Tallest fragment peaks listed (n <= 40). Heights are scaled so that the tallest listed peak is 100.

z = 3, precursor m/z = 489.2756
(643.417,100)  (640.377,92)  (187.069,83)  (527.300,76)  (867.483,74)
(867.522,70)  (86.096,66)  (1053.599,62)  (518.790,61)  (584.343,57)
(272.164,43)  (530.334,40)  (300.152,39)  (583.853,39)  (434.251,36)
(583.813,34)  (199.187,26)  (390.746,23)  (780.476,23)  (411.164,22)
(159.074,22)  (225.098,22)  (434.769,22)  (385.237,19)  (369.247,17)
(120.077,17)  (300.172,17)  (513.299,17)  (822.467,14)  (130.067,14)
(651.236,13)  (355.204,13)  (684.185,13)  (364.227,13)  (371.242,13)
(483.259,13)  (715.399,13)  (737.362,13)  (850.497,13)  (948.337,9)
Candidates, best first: {"GEILWSHLELLR": 0.99}
Mods: none | Elemental formula: C68H108N18O18 | Calculated monoisotopic mass: 1464.8089 Da | Precursor mass error: -2.7 ppm | Intensity explained: 60% | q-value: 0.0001 | Protein match: GA-binding protein alpha chain (GABPA, Q06546) | Location: 237-248 | Observed mass: 1464.805 Da
Assigned peaks: immonium L/I 86.10, a(2) 159.07, b(2) 187.07, internal SH 225.10, a(3) 272.16, b(3) 300.15, internal LW 300.17, y(6)^2 390.75, y(7)^2 434.25, y(4)-NH3 513.30, y(8)-NH3^2 518.79, y(8)^2 527.30, y(4) 530.33, y(10)^2 640.38, y(5) 643.42, y(6) 780.48, y(8) 1053.60

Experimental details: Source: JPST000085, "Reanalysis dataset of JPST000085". The sample derives from Homo sapiens. Sample details: strain: 585A1 induced pluripotent stem cell line; material: cells. Protein digestion was performed with trypsin. Mass spectrometer used: TripleTOF 5600.